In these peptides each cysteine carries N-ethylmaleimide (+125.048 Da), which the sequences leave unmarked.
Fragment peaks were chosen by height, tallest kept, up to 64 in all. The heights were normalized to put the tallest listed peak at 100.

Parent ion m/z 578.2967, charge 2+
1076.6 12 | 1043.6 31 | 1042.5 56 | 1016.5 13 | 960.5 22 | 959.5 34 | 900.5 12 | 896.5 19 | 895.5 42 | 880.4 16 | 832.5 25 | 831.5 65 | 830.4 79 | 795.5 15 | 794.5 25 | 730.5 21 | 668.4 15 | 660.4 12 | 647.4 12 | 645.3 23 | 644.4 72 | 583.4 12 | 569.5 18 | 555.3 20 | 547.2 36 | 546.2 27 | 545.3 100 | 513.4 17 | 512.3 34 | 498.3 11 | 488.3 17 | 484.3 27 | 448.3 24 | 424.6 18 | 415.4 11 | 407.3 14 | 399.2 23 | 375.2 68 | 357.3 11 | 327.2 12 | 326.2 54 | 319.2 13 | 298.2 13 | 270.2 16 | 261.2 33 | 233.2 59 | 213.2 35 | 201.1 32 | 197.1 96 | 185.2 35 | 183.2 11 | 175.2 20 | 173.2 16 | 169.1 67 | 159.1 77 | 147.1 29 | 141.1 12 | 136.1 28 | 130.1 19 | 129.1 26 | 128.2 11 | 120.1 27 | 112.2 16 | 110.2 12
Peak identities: {"y4": 545.3, "b2": 197.1, "y6": 830.4, "immonium W": 159.1, "y5": 644.4, "y2": 375.2, "a2": 169.1, "b3": 326.2, "b4": 512.3, "y7": 959.5, "y1": 147.1, "y4+i": 546.2, "a4": 484.3, "y1-H2O": 129.1, "y5+i": 645.3, "y7+i": 960.5, "parent-H2O²⁺": 569.5, "y3": 488.3, "a1": 112.2, "b6": 668.4, "a3": 298.2, "y8": 1016.5, "a5": 583.4}
Match: (+26)-LGEWVGLCK, good, 85%
Mods: an acetaldehyde adduct on the N-terminus
Monoisotopic mass: 1154.5794 Da
Precursor mass error: -0.5 ppm
Observed mass: 1154.579 Da
Order not fixed by the main ion series: none

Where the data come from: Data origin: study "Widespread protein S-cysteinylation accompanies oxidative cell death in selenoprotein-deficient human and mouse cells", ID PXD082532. Species in the dataset: Homo sapiens and Mus musculus. The study asks whether disrupting selenocysteine metabolism upstream of GPX4 drives oxidative cell death, measuring protein S-cysteinylation. PSTK-knockout human HT-1080 cells and Txnrd1-knockout mouse Pfa1 cells were treated with or without buthionine sulfoximine to deplete glutathione, in the presence of liproxstatin-1, and cysteinylated, NEM-capped and unmodified cysteines were quantified in the same run. Sample details: extract: in-gel tryptic digest. The digest was prepared with trypsin. Instrument: Orbitrap Fusion Lumos (fragmentation by HCD). Fragments were measured at unit resolution, so match them within 0.5 m/z.